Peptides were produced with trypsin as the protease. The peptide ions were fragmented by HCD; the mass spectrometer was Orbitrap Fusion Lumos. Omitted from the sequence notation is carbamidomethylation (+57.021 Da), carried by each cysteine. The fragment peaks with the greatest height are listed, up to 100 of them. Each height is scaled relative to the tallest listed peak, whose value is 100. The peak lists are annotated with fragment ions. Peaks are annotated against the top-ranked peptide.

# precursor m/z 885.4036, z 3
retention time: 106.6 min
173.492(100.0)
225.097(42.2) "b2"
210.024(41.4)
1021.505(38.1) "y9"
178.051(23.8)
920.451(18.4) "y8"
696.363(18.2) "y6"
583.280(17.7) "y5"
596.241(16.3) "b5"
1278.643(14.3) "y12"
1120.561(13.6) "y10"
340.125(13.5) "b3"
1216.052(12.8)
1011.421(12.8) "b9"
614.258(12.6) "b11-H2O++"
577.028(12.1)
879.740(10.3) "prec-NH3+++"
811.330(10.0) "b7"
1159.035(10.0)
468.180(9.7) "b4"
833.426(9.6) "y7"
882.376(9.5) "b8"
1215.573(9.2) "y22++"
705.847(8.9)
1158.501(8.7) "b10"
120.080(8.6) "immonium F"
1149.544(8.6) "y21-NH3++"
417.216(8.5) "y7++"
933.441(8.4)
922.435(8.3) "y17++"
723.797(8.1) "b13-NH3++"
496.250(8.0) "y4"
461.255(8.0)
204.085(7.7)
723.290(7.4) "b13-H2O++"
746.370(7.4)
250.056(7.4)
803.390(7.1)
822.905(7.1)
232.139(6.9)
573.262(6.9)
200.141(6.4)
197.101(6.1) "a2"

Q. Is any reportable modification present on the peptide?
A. No modification to report.

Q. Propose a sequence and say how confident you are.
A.
1. SHDQQSQAEFSMSAVTSHLSGTYR: 99%

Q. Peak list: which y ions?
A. y4, y5, y6, y7, y8, y9, y10, y12, y17 and y22.

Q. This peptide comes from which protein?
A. Paired immunoglobulin-like receptor B (Pirb, P97484), residues 571 to 594; the same sequence is also encoded elsewhere (other genes: 10).

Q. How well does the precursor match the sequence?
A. Against the calculated m/z of 885.4015, the error is +2.4 ppm.

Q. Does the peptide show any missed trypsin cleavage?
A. It has none.